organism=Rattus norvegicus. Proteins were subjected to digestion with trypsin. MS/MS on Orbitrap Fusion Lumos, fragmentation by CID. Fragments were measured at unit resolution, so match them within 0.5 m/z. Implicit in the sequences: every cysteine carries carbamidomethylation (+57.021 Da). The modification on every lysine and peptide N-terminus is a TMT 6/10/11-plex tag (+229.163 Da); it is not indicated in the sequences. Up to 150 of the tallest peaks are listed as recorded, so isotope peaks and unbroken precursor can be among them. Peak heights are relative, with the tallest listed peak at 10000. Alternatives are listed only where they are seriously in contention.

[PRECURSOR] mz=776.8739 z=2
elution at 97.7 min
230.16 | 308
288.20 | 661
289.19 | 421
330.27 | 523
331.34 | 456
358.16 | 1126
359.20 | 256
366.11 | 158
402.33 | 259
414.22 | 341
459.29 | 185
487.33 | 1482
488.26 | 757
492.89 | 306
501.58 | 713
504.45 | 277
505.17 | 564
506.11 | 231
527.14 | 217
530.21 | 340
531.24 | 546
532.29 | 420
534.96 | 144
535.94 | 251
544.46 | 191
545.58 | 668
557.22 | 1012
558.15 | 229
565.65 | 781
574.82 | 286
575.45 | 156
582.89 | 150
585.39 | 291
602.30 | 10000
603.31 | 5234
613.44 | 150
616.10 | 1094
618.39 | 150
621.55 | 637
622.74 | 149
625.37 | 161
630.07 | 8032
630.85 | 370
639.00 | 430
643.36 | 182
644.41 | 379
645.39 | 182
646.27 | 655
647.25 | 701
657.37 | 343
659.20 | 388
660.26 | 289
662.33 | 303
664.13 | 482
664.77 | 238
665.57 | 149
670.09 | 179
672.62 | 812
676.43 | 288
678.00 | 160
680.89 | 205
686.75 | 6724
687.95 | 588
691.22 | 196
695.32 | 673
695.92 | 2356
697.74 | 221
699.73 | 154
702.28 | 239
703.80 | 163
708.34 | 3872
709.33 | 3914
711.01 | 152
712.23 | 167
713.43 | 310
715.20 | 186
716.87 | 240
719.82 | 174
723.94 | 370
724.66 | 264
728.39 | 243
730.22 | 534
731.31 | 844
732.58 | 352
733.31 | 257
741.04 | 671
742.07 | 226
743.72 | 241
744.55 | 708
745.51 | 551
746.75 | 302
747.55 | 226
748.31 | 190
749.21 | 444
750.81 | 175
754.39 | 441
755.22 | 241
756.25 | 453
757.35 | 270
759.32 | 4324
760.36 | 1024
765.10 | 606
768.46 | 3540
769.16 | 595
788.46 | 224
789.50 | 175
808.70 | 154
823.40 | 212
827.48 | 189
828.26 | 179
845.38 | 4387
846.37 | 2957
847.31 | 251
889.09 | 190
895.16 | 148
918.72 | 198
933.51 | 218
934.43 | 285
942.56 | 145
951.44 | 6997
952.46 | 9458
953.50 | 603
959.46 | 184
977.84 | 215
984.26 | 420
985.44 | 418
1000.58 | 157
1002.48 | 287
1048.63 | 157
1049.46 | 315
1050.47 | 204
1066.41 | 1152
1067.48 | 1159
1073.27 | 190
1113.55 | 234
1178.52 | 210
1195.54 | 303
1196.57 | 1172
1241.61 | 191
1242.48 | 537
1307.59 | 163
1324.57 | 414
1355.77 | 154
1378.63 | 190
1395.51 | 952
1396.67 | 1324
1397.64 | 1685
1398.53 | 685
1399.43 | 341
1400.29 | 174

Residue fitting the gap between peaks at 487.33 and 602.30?
Spacing 114.97 -> aspartate (D), residue mass 115.03.

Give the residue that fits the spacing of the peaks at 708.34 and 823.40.
A gap of 115.06 fits aspartate (D), residue mass 115.03.

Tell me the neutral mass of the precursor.
From (m/z − 1.00728) × 2 we get 1551.733 Da.

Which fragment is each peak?
708.34 y5, 823.40 y6 +D, 951.44 y8 +GA, 1066.41 y9 +D, 1195.54 y10 +E, 358.16 b1 +Q, 487.33 b2 +E, 602.30 b3 +D, 845.38 b6 +GAD, 630.07 b9^2+ +RQE, 933.51 y8-H2O, 934.43 y8-NH3, 1049.46 y9-NH3, 1178.52 y10-NH3, 330.27 a1, 359.20 b1 iso1, 603.31 b3 iso1, 846.37 b6 iso1, 1050.47 y9-NH3 iso1

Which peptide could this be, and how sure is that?
QEDGADRQELY
Probability correct: 0.99

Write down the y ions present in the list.
y5, y6, y8, y9 and y10.

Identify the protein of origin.
SKI3 subunit of superkiller complex (Skic3, D3ZL50), residues 147 to 157.